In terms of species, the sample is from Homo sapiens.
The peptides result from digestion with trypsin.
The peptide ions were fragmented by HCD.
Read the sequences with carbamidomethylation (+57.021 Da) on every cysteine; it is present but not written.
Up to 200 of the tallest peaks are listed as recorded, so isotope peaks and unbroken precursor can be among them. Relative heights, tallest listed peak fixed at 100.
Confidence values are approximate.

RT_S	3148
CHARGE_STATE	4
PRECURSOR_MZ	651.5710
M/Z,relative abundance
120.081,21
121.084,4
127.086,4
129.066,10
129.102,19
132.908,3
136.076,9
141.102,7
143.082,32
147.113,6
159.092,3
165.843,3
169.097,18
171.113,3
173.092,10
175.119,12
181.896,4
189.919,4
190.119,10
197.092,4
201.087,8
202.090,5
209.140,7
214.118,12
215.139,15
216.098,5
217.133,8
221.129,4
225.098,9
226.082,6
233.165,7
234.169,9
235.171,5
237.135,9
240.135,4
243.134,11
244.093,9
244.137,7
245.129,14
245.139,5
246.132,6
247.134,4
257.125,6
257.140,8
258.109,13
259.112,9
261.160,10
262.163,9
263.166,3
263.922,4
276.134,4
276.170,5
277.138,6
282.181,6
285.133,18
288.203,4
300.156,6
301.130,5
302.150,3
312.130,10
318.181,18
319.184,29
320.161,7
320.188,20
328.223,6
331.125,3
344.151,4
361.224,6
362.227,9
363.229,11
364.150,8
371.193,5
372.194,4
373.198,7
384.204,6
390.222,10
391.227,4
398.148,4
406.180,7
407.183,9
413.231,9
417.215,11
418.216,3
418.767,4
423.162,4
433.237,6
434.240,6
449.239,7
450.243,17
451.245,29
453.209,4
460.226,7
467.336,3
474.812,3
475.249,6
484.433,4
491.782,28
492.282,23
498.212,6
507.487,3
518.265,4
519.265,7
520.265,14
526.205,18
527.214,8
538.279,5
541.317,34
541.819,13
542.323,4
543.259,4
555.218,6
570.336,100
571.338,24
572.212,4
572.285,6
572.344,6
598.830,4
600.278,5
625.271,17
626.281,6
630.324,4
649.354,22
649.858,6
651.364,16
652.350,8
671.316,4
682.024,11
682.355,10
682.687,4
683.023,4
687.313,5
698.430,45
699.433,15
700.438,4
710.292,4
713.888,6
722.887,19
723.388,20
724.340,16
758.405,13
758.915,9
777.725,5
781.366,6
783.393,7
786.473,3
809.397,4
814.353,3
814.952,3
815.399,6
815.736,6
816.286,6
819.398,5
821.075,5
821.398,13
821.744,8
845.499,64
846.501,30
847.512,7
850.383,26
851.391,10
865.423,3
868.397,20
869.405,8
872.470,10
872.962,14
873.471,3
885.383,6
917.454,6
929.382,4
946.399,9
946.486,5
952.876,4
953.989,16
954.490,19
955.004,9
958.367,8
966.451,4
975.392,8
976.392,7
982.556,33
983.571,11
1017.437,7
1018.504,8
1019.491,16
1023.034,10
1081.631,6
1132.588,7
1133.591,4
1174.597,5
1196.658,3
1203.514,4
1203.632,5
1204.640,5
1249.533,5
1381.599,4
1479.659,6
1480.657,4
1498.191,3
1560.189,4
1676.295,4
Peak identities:
* 120.081 = Imm-F
* 121.084 = Imm-F isotope
* 136.076 = Imm-Y
* 143.082 = b1
* 175.119 = y1
* 257.125 = b2
* 288.203 = y2
* 300.156 = DLA internal
* 302.150 = AFT-H2O internal
* 312.130 = SSH internal
* 320.161 = AFT internal
* 331.125 = NES internal
* 364.150 = FTD internal
* 384.204 = VHF internal
* 413.231 = HFK internal
* 433.237 = y11^3
* 453.209 = TDVH internal
* 491.782 = y8^2
* 492.282 = y8^2 isotope
* 541.317 = y9^2
* 541.819 = y9^2 isotope
* 542.323 = y9^2 2nd isotope
* 570.336 = y5
* 571.338 = y5 isotope
* 572.344 = y5 2nd isotope
* 598.830 = y10^2
* 649.354 = y11^2
* 649.858 = y11^2 isotope
* 682.024 = y17^3
* 682.355 = y17^3 isotope
* 682.687 = y17^3 2nd isotope
* 683.023 = y17^3 3rd isotope
* 698.430 = y6
* 699.433 = y6 isotope
* 700.438 = y6 2nd isotope
* 713.888 = y12-H2O^2
* 722.887 = y12^2
* 723.388 = y12^2 isotope
* 758.405 = y13^2
* 814.952 = y14^2
* 821.075 = y21^3
* 845.499 = y7
* 846.501 = y7 isotope
* 872.470 = y15^2
* 953.989 = y16^2
* 954.490 = y16^2 isotope
* 982.556 = y8
* 1081.631 = y9
* 1196.658 = y10
Peptide call: (carb)-VNESSHYDLAFTDVHFKPGQIR
Match confidence: near certain, 99%
Error: -0.6 ppm | Explained intensity: 39% | Bonds covered: 17 of 21 | Source protein: Tripeptidyl-peptidase 2 (TPP2, P29144) | Residues: 639-660 | Precursor neutral mass: 2602.255 Da | Order taken from the database: E3-S5, P18-Q20